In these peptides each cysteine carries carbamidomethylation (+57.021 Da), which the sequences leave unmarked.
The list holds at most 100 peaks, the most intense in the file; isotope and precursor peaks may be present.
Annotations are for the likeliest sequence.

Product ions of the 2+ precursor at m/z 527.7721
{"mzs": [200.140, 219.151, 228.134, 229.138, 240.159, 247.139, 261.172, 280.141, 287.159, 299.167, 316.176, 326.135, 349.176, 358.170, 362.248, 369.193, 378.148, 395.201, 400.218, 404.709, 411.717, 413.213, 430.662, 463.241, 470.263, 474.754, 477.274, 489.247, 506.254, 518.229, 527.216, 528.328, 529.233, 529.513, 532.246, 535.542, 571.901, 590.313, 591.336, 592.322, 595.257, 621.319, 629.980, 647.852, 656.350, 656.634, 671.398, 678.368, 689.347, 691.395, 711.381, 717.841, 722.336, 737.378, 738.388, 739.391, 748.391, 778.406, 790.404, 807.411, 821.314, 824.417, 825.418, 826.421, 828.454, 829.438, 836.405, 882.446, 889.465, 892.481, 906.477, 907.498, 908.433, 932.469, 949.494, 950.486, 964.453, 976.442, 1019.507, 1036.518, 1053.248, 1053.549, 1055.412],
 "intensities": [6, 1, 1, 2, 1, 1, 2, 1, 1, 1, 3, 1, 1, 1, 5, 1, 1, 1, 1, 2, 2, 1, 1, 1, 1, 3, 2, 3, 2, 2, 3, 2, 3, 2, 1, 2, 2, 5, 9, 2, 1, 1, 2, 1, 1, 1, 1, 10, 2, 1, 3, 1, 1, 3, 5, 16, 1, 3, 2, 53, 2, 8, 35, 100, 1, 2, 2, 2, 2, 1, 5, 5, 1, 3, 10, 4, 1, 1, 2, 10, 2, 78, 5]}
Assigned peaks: nothing assigned
Candidate peptides: unassigned
Precursor neutral mass: 1053.530 Da

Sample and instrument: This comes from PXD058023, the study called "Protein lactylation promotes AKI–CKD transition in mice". Material from Mus musculus was analysed. The study asks whether protein lactylation drives the transition from acute kidney injury to chronic kidney disease in mice. Severe and moderate ischemic AKI models (35 or 25 min bilateral renal ischemia) were compared, and the lactylome of kidney tissue was profiled over time after injury. Experimental condition: material: kidney. Proteolytic enzyme: trypsin. Instrument of acquisition: timsTOF Pro. Peaks come from MaxQuant's processed lists, in which most multiply charged fragments are given as 1+.